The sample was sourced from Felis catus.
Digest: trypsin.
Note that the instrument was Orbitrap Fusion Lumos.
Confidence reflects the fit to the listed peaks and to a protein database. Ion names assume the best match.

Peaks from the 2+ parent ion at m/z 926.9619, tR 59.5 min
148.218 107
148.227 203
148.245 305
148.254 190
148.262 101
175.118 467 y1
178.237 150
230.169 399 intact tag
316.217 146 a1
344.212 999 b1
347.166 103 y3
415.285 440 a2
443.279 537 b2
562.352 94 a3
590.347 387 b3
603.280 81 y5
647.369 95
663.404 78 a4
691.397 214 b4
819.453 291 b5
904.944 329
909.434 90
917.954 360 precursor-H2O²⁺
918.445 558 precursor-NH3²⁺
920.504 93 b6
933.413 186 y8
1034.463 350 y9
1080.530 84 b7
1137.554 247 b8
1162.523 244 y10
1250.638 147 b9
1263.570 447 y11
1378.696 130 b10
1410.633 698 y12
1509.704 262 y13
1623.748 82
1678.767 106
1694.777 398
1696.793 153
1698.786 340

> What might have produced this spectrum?
[TMT6plex]-NVFTQTC[Carbamidomethyl]GLQQGDR
Confidence: 99%